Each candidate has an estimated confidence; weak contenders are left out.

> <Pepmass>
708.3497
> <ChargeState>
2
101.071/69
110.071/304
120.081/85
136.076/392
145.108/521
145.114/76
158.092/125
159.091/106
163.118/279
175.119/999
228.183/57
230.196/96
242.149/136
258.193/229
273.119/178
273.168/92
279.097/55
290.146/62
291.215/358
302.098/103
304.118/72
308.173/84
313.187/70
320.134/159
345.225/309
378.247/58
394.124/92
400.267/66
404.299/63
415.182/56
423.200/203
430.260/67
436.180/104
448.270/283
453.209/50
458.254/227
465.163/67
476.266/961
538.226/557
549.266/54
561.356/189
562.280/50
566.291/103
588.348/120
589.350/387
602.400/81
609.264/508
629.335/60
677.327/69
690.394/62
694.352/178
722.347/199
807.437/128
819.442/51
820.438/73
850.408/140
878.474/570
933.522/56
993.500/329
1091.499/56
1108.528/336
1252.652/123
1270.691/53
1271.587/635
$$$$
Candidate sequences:
1. [iTRAQ4plex]-YDDAIQLYDR [0.99]
PTMs: an iTRAQ 4-plex tag on the N-terminus
Elemental formula: C60[13C]3H94N15[15N]O21
Calculated mass: 1414.6850 Da
Precursor mass error: -0.1 ppm
Share of listed intensity explained: 52%
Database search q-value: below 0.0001
Protein: ER membrane protein complex subunit 2 (Emc2, Q9CRD2)
Location: 103-112
Order not fixed by the main ion series: none
Peak identities: 175.119 [y_1 +R]; 290.146 [y_2 +D]; 453.209 [y_3 +Y]; 566.291 [y_4 +L]; 694.352 [y_5 +Q]; 807.437 [y_6 +I]; 878.474 [y_7 +A]; 993.500 [y_8 +D]; 1108.528 [y_9 +D]; 308.173 [b_1 +[iTRAQ4plex]-Y]; 423.200 [b_2 +D]; 538.226 [b_3 +D]; 609.264 [b_4 +A]; 722.347 [b_5 +I]; 850.408 [b_6 +Q]; 158.092 [y_1-NH3]; 273.119 [y_2-NH3]; 436.180 [y_3-NH3]; 549.266 [y_4-NH3]; 677.327 [y_5-NH3]; 1091.499 [y_9-NH3]; 242.149 [internal-IQ]; 279.097 [internal-YD]; 302.098 [internal-DDA]; 313.187 [internal-AIQ]; 415.182 [internal-DDAI]; 101.071 [imm. Q]; 136.076 [imm. Y]; 145.108 [cleaved tag]

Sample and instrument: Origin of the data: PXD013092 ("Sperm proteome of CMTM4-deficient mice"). Taxonomy: Mus musculus. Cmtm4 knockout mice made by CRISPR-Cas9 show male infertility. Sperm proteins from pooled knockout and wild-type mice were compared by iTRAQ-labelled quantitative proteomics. enzyme=trypsin. Instrument: Q Exactive.